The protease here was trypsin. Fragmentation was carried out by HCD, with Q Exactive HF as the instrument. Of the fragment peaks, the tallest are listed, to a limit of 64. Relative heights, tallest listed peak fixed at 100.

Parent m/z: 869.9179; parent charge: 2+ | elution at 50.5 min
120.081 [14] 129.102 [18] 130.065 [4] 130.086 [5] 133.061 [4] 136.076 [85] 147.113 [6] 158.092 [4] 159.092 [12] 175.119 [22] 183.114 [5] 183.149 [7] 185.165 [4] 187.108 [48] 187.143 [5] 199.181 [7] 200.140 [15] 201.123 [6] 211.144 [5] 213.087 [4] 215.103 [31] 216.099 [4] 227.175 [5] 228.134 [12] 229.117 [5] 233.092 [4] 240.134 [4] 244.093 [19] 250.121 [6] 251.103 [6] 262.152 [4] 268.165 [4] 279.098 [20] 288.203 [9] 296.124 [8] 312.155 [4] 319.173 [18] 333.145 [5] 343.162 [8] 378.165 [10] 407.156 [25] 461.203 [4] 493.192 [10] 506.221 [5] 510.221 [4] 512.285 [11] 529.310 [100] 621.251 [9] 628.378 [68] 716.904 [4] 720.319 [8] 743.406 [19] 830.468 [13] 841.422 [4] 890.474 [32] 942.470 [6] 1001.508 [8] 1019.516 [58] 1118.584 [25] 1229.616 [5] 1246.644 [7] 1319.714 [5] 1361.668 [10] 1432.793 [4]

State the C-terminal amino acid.
Arginine, written R.

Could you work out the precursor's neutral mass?
The expression (m/z − 1.00728) × 2 evaluates to 1737.821 Da.

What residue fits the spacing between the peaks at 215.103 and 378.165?
The gap equals 163.062 and corresponds to tyrosine (Y), which has a residue mass of 163.063.

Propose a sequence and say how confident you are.
DVYDQVEFDVPIGSR, probability 0.99

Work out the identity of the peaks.
m/z 175.119: y1
m/z 262.152: y2
m/z 319.173: y3
m/z 529.310: y5
m/z 628.378: y6
m/z 743.406: y7
m/z 890.474: y8
m/z 1019.516: y9
m/z 1118.584: y10
m/z 1246.644: y11
m/z 1361.668: y12
m/z 215.103: b2
m/z 378.165: b3
m/z 493.192: b4
m/z 621.251: b5
m/z 720.319: b6
m/z 158.092: y1-17
m/z 512.285: y5-17
m/z 1001.508: y9-18
m/z 1229.616: y11-17
m/z 187.108: a2
m/z 183.149: internal PI-28
m/z 200.140: internal QV-28
m/z 201.123: internal VE-28
m/z 211.144: internal PI
m/z 216.099: internal DQ-28
m/z 228.134: internal QV
m/z 229.117: internal VE
m/z 244.093: internal DQ
m/z 251.103: internal YD-28
m/z 268.165: internal PIG
m/z 279.098: internal YD
m/z 312.155: internal DVP
m/z 343.162: internal DQV
m/z 407.156: internal YDQ
m/z 506.221: internal VYDQ
m/z 120.081: F immonium
m/z 136.076: Y immonium

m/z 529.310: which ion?
The ion observed at m/z 529.310 is y5. It represents the last 5 residues (PIGSR), charge 1+.

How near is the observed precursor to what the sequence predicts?
Theoretical m/z 869.9178; mass error +0.2 ppm.